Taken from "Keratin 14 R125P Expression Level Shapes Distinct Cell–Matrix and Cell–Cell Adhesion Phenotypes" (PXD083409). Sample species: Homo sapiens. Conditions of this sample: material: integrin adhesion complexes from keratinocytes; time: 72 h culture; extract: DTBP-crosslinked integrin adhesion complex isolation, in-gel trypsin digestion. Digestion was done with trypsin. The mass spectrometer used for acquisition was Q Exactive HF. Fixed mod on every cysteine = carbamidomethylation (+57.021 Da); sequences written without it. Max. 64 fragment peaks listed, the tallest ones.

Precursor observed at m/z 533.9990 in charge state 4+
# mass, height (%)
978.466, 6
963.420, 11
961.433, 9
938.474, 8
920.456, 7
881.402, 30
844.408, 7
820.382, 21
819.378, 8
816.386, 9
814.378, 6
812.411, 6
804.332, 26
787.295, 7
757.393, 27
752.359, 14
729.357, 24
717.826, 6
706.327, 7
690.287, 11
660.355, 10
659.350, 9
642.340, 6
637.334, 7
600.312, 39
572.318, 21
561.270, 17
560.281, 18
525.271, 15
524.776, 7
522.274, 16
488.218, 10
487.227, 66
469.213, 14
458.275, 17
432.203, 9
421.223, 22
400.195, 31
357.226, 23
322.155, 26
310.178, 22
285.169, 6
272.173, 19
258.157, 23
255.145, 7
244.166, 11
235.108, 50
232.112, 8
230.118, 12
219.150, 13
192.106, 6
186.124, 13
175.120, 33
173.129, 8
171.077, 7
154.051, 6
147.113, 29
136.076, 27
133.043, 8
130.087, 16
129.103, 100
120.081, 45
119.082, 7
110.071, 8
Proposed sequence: RQDSLESM(+15.99)KFGDSNTVM(+15.99)R
Confidence: 99%
PTMs: oxidation on M8 and oxidation on M17
Chemical formula: C85H141N27O33S2
Calculated mass: 2131.9627 Da
Precursor mass error: +2.0 ppm
Share of listed intensity explained: 40%
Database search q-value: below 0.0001
Protein's organism: Homo sapiens
Neutral mass: 2131.967 Da
Order not fixed by the main ion series: R1-Q2, K9-N14
Ions assigned: 487.227 is b4, 120.081 is Imm-F, 600.312 is b5, 175.120 is y1, 400.195 is b3, 322.155 is y2, 729.357 is b6, 357.226 is y3-CH4SO, 258.157 is y2-CH4SO, 421.223 is y3, 572.318 is a5, 458.275 is y4-CH4SO, 522.274 is y4, 469.213 is b4-H2O, 963.420 is b8, 816.386 is b7, 659.350 is y6-CH4SO, 706.327 is y6-NH3, 285.169 is b2, 978.466 is y9-CH4SO